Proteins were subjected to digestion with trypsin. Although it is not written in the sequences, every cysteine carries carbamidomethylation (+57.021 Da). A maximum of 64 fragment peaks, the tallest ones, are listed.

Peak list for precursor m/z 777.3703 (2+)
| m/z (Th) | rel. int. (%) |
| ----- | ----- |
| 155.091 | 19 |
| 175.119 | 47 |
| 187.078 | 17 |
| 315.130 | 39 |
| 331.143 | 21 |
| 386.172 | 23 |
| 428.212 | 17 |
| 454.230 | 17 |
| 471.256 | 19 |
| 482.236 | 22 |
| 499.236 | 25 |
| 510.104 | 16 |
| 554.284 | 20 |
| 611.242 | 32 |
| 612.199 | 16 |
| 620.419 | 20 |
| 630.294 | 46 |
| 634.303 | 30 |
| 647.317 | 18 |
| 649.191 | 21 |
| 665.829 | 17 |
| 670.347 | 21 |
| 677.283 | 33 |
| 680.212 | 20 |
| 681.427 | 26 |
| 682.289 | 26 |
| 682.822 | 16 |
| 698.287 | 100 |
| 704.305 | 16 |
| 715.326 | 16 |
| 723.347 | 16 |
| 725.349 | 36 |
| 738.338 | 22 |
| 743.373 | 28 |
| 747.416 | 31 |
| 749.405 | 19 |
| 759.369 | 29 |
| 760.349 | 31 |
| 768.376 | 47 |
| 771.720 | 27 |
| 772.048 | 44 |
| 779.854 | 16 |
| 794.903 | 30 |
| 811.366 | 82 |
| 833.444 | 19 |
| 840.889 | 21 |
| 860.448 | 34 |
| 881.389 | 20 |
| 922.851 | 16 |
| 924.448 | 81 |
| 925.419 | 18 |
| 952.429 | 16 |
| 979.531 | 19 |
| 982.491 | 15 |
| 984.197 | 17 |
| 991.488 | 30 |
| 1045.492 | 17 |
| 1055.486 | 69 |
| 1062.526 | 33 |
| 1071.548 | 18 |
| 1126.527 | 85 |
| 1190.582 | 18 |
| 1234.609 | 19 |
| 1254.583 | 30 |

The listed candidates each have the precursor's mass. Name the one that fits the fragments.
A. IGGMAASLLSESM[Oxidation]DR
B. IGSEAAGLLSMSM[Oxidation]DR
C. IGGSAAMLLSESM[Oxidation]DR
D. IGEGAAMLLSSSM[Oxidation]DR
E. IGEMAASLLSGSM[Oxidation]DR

Pick D, IGEGAAMLLSSSM[Oxidation]DR.

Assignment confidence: almost certain
Identified fragments:
  175.119 y1
  315.130 internal-GEGA
  331.143 internal-GAAM
  428.212 b5
  611.242 y5
  630.294 b7
  698.287 y6
  743.373 b8
  768.376 prec-H2O++
  811.366 y7
  860.448 y8-CH4SO
  924.448 y8
  991.488 y9-CH4SO
  1055.486 y9
  1062.526 y10-CH4SO
  1126.527 y10
  1190.582 y12-CH4SO
  1254.583 y12